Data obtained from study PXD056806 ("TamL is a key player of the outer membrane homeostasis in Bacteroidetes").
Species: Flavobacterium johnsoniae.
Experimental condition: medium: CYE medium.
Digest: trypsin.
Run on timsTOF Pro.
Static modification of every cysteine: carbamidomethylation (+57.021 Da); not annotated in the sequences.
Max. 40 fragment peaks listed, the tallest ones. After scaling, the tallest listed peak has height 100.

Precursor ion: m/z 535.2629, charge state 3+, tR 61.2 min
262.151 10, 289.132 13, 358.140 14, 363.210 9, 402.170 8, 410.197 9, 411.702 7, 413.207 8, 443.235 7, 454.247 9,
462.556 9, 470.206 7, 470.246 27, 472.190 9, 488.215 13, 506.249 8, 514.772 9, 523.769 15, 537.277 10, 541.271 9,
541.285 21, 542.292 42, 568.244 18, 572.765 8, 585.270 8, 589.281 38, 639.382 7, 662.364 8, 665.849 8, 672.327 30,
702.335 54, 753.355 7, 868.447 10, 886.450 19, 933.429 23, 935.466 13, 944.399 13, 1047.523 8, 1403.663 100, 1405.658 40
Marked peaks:
m/z 470.25: y4
m/z 541.29: y5
m/z 672.33: y6
m/z 410.20: y7^2+
m/z 933.43: y8
m/z 523.77: y9^2+
m/z 589.28: y10^2+
m/z 1403.66: y12
m/z 702.34: y12^2+
m/z 488.22: int EMIN
m/z 585.27: int PEMIN
Proposed sequence: VTPEMINFMATHGR (prob. 0.99)
Modifications: none
Molecular formula: C69H110N20O20S2
Theoretical neutral mass: 1602.7647 Da
Mass error: +1.4 ppm
Matched intensity: 49%
Neutral mass: 1602.767 Da
Residues whose order the peaks leave open: V1-T2, P3-E4, T11-R14